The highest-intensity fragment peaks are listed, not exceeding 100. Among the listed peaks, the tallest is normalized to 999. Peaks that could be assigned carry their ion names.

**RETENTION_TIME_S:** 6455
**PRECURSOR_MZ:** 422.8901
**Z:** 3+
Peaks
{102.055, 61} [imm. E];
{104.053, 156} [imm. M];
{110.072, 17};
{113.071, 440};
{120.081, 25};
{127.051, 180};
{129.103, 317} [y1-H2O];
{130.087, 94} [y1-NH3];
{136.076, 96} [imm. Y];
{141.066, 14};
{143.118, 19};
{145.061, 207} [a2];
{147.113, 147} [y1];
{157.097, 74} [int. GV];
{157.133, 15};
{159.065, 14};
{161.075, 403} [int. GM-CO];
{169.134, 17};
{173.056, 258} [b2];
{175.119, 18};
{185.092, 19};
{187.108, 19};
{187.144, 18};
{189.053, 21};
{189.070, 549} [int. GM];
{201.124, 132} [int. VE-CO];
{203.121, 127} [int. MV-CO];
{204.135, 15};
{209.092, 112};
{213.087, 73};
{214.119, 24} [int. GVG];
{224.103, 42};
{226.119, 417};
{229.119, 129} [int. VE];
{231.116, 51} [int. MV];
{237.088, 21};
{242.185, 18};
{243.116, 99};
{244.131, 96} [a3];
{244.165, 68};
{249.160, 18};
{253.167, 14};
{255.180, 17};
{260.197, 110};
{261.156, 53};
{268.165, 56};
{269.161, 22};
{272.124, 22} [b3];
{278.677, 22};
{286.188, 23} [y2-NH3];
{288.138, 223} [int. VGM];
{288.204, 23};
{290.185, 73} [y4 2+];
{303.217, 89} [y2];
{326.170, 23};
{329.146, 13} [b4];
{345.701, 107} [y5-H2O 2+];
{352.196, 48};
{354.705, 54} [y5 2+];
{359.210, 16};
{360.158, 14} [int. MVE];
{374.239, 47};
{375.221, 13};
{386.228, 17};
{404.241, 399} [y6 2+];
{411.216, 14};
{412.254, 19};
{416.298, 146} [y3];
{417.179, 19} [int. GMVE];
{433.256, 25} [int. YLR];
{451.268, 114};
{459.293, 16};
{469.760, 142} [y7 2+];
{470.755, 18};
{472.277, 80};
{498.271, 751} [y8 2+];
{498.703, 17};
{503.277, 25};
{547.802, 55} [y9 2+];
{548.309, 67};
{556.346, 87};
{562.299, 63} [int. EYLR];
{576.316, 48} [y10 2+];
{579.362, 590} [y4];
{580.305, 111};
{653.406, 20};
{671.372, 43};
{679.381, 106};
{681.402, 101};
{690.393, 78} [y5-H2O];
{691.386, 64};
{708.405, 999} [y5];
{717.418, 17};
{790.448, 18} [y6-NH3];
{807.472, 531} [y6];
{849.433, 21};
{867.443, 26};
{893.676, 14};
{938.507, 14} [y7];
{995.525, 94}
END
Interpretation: DGVGMVEYLRK [0.99]
Mods: none; Calculated mass: 1265.6438 Da; Precursor error: +3.7 ppm; Matched intensity: 69%; Protein's organism: Homo sapiens

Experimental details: Sampled organism(s): Homo sapiens. Recorded for this sample: material: colorectal tissue, microdissected cells (FFPE); clinical group: adenoma. The peptides result from digestion with trypsin. Precursors were fragmented using HCD.